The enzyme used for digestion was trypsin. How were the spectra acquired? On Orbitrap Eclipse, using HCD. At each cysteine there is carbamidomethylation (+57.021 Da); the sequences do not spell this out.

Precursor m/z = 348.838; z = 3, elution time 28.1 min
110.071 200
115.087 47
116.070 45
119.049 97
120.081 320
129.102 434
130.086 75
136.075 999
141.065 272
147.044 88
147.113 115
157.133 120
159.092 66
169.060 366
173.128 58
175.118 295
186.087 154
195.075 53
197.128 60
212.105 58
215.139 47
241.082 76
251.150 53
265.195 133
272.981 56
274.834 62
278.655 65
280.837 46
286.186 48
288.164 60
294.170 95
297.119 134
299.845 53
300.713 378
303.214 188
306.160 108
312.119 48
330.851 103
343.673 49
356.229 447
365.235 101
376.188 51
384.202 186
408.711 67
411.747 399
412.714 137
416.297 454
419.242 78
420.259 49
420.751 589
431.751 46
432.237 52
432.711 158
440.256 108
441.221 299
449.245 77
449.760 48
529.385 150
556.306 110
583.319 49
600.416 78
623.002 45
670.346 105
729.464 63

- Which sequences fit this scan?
  YGGPNHIMR
Estimated probability: 0.99

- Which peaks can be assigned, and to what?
  175.118 y1, 306.160 y2, 419.242 y3, 556.306 y4, 278.655 y4^2, 670.346 y5, 384.202 y6^2, 412.714 y7^2, 441.221 y8^2, 432.711 y8-17^2, 212.105 internal-GGP, 110.071 H immonium, 136.075 Y immonium
Likely also present: EGQEAILKR/3 at m/z 348.53, with 303.214 y2, 416.297 y3, 529.385 y4, 600.416 y5, 729.464 y6